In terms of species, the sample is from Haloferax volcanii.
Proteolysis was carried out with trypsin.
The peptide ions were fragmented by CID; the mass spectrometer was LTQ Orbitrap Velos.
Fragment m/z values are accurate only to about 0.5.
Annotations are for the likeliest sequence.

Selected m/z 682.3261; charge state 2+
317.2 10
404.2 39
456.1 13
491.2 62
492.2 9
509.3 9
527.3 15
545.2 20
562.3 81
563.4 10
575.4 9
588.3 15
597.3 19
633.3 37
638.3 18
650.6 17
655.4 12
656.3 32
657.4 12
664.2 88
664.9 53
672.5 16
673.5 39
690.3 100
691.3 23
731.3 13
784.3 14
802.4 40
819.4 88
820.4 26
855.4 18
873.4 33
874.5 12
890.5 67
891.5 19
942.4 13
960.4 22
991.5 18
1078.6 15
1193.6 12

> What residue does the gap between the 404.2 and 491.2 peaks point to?
The gap comes to 87.0. The residue that fits is serine (S), residue mass 87.0.

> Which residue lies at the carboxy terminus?
Arginine, symbol R.

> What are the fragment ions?
y3 +AAR (317.2); y4 +S (404.2); y5 +S (491.2); y6 +A (562.3); y7 +A (633.3); y8 +G (690.3); y9 +E (819.4); y10 +A (890.5); y11 +T (991.5); y12 +S (1078.6); y13 +D (1193.6); y13(2+) (597.3); b6 (545.2); b8 +EG (731.3); b9 +A (802.4); b10 +A (873.4); b11 +S (960.4); y13-H2O(2+) (588.3); b5-H2O (456.1); b6-H2O (527.3); b7-H2O (656.3); b9-H2O (784.3); b10-H2O (855.4); b11-H2O (942.4); p-H2O(2+) (673.5); y5+i (492.2); y6+i (563.4); b7-H2O+i (657.4); y8+i (691.3); y9+i (820.4); b10+i (874.5); y10+i (891.5)

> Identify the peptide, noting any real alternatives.
AVDSTAEGAASSAAR
Confidence: 99%

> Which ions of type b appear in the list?
b6, b8, b9, b10 and b11.

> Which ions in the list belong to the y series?
y3, y4, y5, y6, y7, y8, y9, y10, y11, y12 and y13.

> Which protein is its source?
Ba3-type terminal oxidase subunit CbaD (cbaD, D4GV37), residues 2 to 16.

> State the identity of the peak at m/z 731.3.
Ion: b8. m/z: 731.3. Corresponds to the first 8 residues (AVDSTAEG), charge 1+.